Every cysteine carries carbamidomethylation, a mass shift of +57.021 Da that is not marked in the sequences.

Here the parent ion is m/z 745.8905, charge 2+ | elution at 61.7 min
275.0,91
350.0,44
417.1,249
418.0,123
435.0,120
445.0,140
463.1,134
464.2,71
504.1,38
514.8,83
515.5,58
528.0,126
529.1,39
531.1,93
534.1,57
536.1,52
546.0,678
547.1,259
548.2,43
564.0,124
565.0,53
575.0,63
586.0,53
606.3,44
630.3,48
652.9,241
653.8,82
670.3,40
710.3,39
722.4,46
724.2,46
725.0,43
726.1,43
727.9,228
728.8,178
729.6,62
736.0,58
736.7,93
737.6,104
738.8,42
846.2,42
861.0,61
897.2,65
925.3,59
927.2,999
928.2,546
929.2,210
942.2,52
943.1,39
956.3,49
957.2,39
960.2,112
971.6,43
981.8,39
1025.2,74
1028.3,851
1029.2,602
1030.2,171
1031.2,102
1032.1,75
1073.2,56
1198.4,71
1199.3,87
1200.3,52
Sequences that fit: {"EYGITPEAVIEAAK": "99%"}
Mods: none; Chemical formula: C67H107N15O23; Calculated monoisotopic mass: 1489.7664 Da; Precursor mass error: +0.0 ppm; Explained intensity: 63%; Cleavages seen: 7 of 13; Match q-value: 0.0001; Neutral mass: 1489.766 Da; Order not shown by the fragments: E1-Y2, P6-A8, E11-K14
Fragment annotation:
275.0	b_2-H2O
350.0	b_3
418.0	y_4
435.0	a_4
445.0	b_4-H2O
463.1	b_4
514.8	y_10++
531.1	y_5
536.1	a_5
546.0	b_5-H2O
547.1	b_5-H2O isotope
564.0	b_5
565.0	b_5 isotope
630.3	y_6
736.7	parent-H2O++
927.2	y_9
928.2	y_9 isotope
942.2	b_9-H2O
943.1	b_9-H2O isotope
960.2	b_9
1028.3	y_10
1029.2	y_10 isotope
1073.2	b_10
1198.4	y_12

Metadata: Untargeted LC-MS runs of samples labelled Opuntia (prickly pear cactus), in two groups coded E and EndoR that were acquired on different occasions. Digest: trypsin. The fragments were produced by CID. Fragments were measured at unit resolution, so match them within 0.5 m/z.